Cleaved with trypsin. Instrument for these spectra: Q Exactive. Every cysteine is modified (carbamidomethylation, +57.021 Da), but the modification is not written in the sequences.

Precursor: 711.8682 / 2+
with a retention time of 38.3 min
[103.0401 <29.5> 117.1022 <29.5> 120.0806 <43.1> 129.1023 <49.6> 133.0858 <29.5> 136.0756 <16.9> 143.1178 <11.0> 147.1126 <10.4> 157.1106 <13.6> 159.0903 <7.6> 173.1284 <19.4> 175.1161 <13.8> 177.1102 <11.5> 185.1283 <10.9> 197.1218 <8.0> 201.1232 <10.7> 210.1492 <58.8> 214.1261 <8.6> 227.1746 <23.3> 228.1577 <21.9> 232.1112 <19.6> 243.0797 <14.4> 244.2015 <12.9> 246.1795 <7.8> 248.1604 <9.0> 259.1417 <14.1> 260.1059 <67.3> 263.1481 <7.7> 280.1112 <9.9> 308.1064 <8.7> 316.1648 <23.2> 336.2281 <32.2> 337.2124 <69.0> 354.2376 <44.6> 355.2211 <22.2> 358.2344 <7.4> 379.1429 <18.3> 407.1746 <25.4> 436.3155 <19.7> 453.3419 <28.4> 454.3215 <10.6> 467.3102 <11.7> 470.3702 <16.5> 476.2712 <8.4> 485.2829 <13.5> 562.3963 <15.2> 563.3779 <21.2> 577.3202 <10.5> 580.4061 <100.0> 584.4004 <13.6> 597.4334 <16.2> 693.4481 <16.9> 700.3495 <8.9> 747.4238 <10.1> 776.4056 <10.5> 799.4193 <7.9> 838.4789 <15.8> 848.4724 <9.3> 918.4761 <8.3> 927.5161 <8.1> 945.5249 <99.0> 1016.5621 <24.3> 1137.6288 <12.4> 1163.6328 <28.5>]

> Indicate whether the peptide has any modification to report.
No, none.

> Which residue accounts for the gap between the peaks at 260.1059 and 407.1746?
The difference is 147.0687, which corresponds to phenylalanine (F), residue mass 147.0684.

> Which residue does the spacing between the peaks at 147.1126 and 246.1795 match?
Gap 99.0669: valine (V), residue mass 99.0684.

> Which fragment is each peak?
  147.1126 y1
  246.1795 y2
  476.2712 y4
  577.3202 y5
  747.4238 y7
  848.4724 y8
  945.5249 y9
  1016.5621 y10
  1163.6328 y11
  260.1059 b2
  407.1746 b3
  129.1023 y1-H2O
  927.5161 y9-H2O
  232.1112 a2
  316.1648 int. FAP
  379.1429 int. CFA
  120.0806 immonium F

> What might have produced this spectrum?
VCFAPTGLTTEVK
Confidence in the match: 99%

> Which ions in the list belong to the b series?
b2 and b3.

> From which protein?
Elongation factor 1-alpha (LOC112292582, A9SJB4, Physcomitrium patens), residues 266 to 278; it is shared, with other genes numbering 5.

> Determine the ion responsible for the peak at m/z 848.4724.
What appears at m/z 848.4724 is y8, namely the last 8 residues (TGLTTEVK), charge 1+.